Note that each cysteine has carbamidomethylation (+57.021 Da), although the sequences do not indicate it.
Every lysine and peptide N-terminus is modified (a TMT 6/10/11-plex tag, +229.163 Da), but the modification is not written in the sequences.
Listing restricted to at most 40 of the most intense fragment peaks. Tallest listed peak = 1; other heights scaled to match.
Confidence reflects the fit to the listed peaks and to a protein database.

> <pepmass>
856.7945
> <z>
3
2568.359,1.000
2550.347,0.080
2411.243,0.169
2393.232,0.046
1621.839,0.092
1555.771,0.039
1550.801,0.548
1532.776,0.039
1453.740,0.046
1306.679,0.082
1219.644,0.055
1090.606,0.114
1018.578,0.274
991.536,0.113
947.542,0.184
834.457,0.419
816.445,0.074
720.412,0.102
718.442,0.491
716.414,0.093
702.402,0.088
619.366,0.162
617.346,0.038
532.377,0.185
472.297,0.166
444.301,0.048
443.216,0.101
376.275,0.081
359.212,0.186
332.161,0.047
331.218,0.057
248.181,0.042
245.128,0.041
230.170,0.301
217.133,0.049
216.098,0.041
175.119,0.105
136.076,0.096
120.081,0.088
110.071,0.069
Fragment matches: imm F = 120.081, y1 = 175.119, internal-TN = 216.098, internal-PF-CO = 217.133, cleaved tag = 230.170, internal-PF = 245.128, internal-PFS = 332.161, b1 = 359.212, a2 = 444.301, b2 = 472.297, y2 = 532.377, b3 = 619.366, b4-H2O = 702.402, y4 = 718.442, b4 = 720.412, b5-H2O = 816.445, b5 = 834.457, b6 = 947.542, y7 = 991.536, b7 = 1018.578, y8 = 1090.606, y9 = 1219.644, y10 = 1306.679, y11 = 1453.740, y12 = 1550.801, y13 = 1621.839, p = 2568.359
Peptide: EIFTNLAPFSEVSADGEKR [99%]
Modifications: only the fixed ones; Theoretical neutral mass: 2567.3637 Da; Error: -0.8 ppm; Cleavages seen: 15 of 18; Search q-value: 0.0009; Measured neutral mass: 2567.362 Da

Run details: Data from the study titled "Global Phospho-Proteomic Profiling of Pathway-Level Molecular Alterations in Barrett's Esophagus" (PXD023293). Species of origin: Homo sapiens. The sample: material: esophageal biopsy; multiplexed: Barrett's esophagus, paired adjacent normal and non-Barrett's control biopsies. Protease: trypsin. These spectra were measured on Q Exactive HF-X. Fragment peaks have been charge-reduced to 1+ wherever their charge could be determined.